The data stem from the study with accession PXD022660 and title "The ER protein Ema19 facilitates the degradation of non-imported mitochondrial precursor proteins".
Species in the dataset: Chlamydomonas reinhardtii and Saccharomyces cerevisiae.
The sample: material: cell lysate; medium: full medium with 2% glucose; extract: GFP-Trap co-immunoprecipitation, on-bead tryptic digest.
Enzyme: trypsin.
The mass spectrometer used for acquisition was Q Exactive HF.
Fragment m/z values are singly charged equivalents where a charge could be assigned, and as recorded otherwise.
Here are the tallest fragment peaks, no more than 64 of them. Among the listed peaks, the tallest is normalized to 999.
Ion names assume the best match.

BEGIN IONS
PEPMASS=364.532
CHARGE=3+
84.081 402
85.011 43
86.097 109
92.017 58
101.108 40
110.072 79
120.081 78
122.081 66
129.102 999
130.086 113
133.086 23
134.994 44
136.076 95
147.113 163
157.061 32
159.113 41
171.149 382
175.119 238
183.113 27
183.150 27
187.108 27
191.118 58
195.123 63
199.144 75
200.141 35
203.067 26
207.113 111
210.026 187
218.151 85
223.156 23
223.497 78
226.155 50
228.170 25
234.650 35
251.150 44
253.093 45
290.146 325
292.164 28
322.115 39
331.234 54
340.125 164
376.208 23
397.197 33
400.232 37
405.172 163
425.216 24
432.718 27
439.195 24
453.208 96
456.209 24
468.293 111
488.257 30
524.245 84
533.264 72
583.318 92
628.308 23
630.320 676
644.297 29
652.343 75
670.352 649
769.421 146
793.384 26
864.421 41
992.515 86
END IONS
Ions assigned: 175.119 (y1 +R), 290.146 (y2 +D), 405.172 (y3 +D), 533.264 (y4 +K), 793.384 (y6 +FP(ox)), 397.197 (y6^2), 864.421 (y7 +A), 432.718 (y7^2), 992.515 (y8 +K), 228.170 (b2 +VK), 628.308 (y5-H2O), 84.081 (imm K-NH3), 101.108 (imm K), 120.081 (imm F)
Candidates, best first:
1) VKAFP(ox)KDDR | very low, 35%
2) something unlisted | moderate, 65%
Precursor neutral mass: 1090.574 Da